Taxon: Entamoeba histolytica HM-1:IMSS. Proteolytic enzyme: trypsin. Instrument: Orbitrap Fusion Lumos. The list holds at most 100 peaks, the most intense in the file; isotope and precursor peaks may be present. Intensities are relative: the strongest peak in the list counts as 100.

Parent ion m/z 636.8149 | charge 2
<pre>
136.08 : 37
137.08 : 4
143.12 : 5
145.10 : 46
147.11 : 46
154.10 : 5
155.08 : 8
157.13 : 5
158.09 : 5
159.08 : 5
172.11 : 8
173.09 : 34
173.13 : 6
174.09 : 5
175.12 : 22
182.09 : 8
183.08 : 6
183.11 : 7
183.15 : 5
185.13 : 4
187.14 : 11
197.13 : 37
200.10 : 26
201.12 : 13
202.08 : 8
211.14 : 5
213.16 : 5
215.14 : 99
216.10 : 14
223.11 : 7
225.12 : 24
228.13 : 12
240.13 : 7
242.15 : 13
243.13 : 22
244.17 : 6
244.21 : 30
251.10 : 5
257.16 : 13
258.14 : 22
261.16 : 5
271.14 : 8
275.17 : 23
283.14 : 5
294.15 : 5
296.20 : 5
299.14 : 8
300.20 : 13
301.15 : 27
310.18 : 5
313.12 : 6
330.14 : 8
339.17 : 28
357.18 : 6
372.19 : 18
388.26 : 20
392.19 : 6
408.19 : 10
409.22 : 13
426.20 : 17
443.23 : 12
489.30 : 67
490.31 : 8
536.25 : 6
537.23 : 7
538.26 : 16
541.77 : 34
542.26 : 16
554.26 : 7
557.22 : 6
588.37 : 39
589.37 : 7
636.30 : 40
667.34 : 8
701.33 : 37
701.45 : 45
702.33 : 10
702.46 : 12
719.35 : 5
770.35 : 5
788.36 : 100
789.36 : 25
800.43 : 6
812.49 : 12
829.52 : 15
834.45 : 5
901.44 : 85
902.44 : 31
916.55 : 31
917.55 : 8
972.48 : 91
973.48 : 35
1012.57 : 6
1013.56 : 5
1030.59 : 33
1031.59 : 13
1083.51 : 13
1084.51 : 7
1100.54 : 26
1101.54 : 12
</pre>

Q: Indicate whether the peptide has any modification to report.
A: Nope.

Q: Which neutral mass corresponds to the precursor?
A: Evaluating 2 × (m/z − 1.00728) gives 1271.615 Da.

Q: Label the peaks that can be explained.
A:
mz,ion
175.12,y1+
409.22,y3+
538.26,y4+
701.33,y5+
788.36,y6+
901.44,y7+
972.48,y8+
1100.54,y9+
173.09,b2+
301.15,b3+
372.19,b4+
158.09,y1-NH3+
392.19,y3-NH3+
770.35,y6-H2O+
1083.51,y9-NH3+
541.77,y9-H2O++
155.08,b2-H2O+
283.14,b3-H2O+
145.10,a2+
271.14,int(AQA)
136.08,immonium Y
137.08,immonium Y isotope
542.26,y9-H2O++ isotope
702.33,y5+ isotope
789.36,y6+ isotope
902.44,y7+ isotope
973.48,y8+ isotope
1084.51,y9-NH3+ isotope
1101.54,y9+ isotope

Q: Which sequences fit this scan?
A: TAQALSYEFSR
Assignment confidence: very strong, 99%
Likely co-fragmented peptide: ELNSQLVTLQK, charge 2, m/z 636.86; its peaks: y1+ 147.11, b2+ 243.13, y2+ 275.17, b3+ 357.18, y3+ 388.26, y4+ 489.30, y5+ 588.37, y6+ 701.45, y7+ 829.52, y8+ 916.55, y9+ 1030.59